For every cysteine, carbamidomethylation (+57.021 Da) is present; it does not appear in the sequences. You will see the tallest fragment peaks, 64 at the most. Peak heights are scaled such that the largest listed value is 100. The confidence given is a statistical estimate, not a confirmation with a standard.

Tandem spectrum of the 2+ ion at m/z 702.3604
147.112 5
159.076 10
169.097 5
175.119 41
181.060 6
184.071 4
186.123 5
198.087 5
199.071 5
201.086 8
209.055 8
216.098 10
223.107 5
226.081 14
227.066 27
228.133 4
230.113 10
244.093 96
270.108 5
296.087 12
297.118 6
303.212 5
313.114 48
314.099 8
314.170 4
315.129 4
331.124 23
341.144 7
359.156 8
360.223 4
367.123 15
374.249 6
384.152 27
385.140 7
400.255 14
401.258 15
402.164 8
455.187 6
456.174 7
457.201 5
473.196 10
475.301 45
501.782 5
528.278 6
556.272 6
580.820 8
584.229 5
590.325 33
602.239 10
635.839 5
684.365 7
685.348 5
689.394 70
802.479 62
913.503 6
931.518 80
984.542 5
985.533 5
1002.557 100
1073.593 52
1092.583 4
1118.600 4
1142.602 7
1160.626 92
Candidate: DQSAAEIVDTAKR
Probability: 0.99
Modifications: none; Chemical formula: C57H98N18O23; Calculated monoisotopic mass: 1402.7052 Da; Precursor mass error: +0.7 ppm; Explained intensity: 84%; Backbone bonds with an ion: 11 of 12; From protein: Small ribosomal subunit protein uS10 (rpsJ, Q1LI31); Organism: Cupriavidus metallidurans; Measured neutral mass: 1402.706 Da; Termini: one end was not made by the enzyme
Annotated peaks:
- 175.119: y1
- 303.212: y2
- 374.249: y3
- 475.301: y4
- 590.325: y5
- 689.394: y6
- 802.479: y7
- 931.518: y8
- 1002.557: y9
- 501.782: y9++
- 1073.593: y10
- 1160.626: y11
- 580.820: y11++
- 244.093: b2
- 331.124: b3
- 402.164: b4
- 473.196: b5
- 602.239: b6
- 913.503: y8-H2O
- 984.542: y9-H2O
- 985.533: y9-NH3
- 635.839: y12-H2O++
- 226.081: b2-H2O
- 227.066: b2-NH3
- 313.114: b3-H2O
- 314.099: b3-NH3
- 384.152: b4-H2O
- 385.140: b4-NH3
- 455.187: b5-H2O
- 456.174: b5-NH3
- 584.229: b6-H2O
- 216.098: a2
- 159.076: SA internal
- 201.086: AE internal
- 230.113: SAA internal
- 314.170: AEI internal
- 359.156: SAAE internal

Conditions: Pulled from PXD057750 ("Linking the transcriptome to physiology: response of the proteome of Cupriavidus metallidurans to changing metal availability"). The sample analysed here came from Cupriavidus metallidurans CH34. Sample details: medium: Tris-buffered mineral salt medium with sodium gluconate. enzyme=trypsin. These are HCD spectra acquired on Orbitrap Exploris 480.